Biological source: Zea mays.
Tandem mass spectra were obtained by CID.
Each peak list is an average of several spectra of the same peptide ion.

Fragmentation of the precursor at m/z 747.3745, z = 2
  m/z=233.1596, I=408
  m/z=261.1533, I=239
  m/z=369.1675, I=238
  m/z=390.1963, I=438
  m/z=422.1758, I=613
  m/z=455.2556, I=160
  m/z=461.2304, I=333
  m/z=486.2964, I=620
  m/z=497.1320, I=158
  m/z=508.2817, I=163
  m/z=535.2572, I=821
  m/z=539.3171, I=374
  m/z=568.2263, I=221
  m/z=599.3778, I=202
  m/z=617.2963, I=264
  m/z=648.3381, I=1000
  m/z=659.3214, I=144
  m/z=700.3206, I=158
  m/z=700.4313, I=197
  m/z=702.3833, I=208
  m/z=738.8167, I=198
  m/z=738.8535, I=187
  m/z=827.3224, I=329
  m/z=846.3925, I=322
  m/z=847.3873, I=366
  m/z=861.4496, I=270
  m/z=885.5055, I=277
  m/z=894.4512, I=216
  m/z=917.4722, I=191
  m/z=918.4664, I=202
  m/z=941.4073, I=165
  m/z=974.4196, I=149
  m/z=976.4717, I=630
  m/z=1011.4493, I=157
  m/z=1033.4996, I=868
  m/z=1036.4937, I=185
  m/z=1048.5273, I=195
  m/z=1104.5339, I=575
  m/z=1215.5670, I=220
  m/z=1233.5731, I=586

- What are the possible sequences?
  FLEAGDNVIIC[Carbamidomethyl]SR 0.99

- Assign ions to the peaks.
  422.1758: y3 +C[Carbamidomethyl]SR, 535.2572: y4 +I, 648.3381: y5 +I, 861.4496: y7 +NV, 976.4717: y8 +D, 1033.4996: y9 +G, 1104.5339: y10 +A, 1233.5731: y11 +E, 617.2963: y11++, 261.1533: b2 +FL, 390.1963: b3 +E, 461.2304: b4 +A, 846.3925: b8, 1215.5670: b11-NH3, 233.1596: a2, 738.8535: prec-NH3++

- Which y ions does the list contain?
  y3, y4, y5, y7, y8, y9, y10 and y11.

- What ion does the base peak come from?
  The peak at m/z 648.3381 comes from y5, that is, the last 5 residues (IICSR), charge 1+.

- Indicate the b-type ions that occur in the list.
  b2, b3, b4 and b8.

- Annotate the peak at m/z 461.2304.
  m/z 461.2304 corresponds to b4, i.e. the first 4 residues (FLEA), charge 1+.